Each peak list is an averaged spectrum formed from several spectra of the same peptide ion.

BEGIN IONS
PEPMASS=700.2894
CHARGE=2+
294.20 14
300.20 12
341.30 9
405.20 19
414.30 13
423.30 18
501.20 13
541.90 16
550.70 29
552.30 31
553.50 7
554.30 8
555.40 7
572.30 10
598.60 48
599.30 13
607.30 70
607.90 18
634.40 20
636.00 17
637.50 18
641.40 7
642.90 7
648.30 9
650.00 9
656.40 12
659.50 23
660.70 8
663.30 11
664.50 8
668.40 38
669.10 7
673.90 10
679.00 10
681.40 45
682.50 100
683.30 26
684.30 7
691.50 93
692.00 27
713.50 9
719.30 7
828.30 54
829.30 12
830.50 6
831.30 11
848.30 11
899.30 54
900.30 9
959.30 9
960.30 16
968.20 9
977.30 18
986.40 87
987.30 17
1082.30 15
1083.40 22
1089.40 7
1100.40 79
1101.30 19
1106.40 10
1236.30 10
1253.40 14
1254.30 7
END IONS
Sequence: DALNSAM(+15.99)EEEM(+15.99)K
P(correct): 0.99
Elemental formula: C54H90N14O25S2
Matched intensity: 62%
Bonds covered: 11 of 11
Source protein: Pyruvate dehydrogenase E1 component subunit beta, mitochondrial (pdb1, Q09171)
Location: 42-53
Annotated peaks: [(294.20, "y2"), (300.20, "b3"), (405.20, "y3-H2O"), (414.30, "b4"), (423.30, "y3"), (501.20, "b5"), (550.70, "y9^2"), (552.30, "y4"), (554.30, "b6-H2O"), (572.30, "b6"), (607.30, "y10^2"), (642.90, "y11^2"), (663.30, "y5-H2O"), (681.40, "y5"), (691.50, "precursor-H2O^2"), (719.30, "b7"), (828.30, "y6"), (829.30, "y6 iso1"), (831.30, "b8-NH3"), (848.30, "b8"), (899.30, "y7"), (900.30, "y7 iso1"), (959.30, "b9-H2O"), (960.30, "b9-NH3"), (977.30, "b9"), (986.40, "y8"), (987.30, "y8 iso1"), (1083.40, "y9-NH3"), (1089.40, "b10-NH3"), (1100.40, "y9"), (1101.30, "y9 iso1"), (1106.40, "b10"), (1253.40, "b11"), (1254.30, "b11 iso1")]

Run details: The biological material was derived from Schizosaccharomyces pombe. Fragmentation type: CID. Low-resolution MS/MS; allow 0.5 m/z on fragment masses.